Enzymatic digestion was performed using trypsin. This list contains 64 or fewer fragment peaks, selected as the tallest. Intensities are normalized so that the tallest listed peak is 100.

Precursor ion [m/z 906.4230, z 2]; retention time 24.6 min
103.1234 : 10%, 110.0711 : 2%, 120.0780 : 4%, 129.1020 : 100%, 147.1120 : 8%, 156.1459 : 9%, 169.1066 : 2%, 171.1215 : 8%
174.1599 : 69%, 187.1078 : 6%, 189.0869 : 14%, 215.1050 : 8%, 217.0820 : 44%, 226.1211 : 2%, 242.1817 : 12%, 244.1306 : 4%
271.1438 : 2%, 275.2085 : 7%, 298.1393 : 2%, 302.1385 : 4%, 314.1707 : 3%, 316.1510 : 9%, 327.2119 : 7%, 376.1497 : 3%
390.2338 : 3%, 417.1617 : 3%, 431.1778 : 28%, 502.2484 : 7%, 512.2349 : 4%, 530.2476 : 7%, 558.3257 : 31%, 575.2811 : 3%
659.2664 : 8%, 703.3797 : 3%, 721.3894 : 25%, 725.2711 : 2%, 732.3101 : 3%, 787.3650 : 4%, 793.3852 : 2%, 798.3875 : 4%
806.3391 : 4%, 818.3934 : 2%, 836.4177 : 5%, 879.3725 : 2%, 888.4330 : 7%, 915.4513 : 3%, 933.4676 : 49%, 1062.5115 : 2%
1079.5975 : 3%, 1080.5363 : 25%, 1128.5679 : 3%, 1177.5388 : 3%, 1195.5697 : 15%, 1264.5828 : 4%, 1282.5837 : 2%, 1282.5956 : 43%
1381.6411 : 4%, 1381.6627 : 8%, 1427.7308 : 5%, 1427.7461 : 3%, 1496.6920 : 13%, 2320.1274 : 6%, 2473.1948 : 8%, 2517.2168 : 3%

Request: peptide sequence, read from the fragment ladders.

The neutral mass calculated from the precursor m/z 906.4230 and charge 2+ is 1810.831 Da.

y-ion ladder, read starting at the C-terminus, from H2O plus a proton (19.018):
y1 147.1120: +128.0942 = K
y2 275.2085: +128.0965 = K
y3 390.2338: +115.0253 = D
y5 558.3257: +168.0919 = a gap (could be A + P, in either order)
y6 721.3894: +163.0637 = Y
y7 836.4177: +115.0283 = D
y8 933.4676: +97.0499 = P
y9 1080.5363: +147.0687 = F
y10 1195.5697: +115.0334 = D
y11 1282.5956: +87.0259 = S
y12 1381.6627: +99.0671 = V
y13 1496.6920: +115.0293 = D
Beyond the last y ion, up to the whole peptide (MH+): 315.15 = an unresolved gap

b series read N-terminus first; origin at a proton (1.007):
b2 217.0820: +216.0747 = a gap (could be C + L/I, or D + T, or E + S, in either order)
b3 316.1510: +99.0690 = V
b4 431.1778: +115.0268 = D
b5 530.2476: +99.0698 = V
b7 732.3101: +202.0625 = a gap (could be A + M, or C + V, or D + S, in either order)
b8 879.3725: +147.0624 = F

Result: [216.0747]VDVSDFPDY[168.0919]DKK, incomplete where a mass is shown.

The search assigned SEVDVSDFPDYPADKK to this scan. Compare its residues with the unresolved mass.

- SE: calculated 216.075, observed 216.0747
- PA: calculated 168.090, observed 168.0919
The whole peptide comes to 1810.826 Da, against 1810.831 measured.

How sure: 0.99
What each peak is: 129.1020 (y1-H2O); 147.1120 (y1); 187.1078 (VS internal); 189.0869 (a2); 215.1050 (VD internal); 217.0820 (b2); 244.1306 (DK internal); 275.2085 (y2); 298.1393 (b3-H2O); 314.1707 (VDV internal); 316.1510 (b3); 376.1497 (PDY internal); 390.2338 (y3); 417.1617 (DVSD internal); 431.1778 (b4); 502.2484 (a5); 512.2349 (b5-H2O); 530.2476 (b5); 558.3257 (y5); 659.2664 (PDYPAD internal); 703.3797 (y6-H2O); 721.3894 (y6); 732.3101 (b7); 798.3875 (y14^2); 836.4177 (y7); 879.3725 (b8); 915.4513 (y8-H2O); 933.4676 (y8); 1080.5363 (y9); 1195.5697 (y10); 1264.5828 (y11-H2O); 1282.5956 (y11); 1381.6627 (y12); 1496.6920 (y13)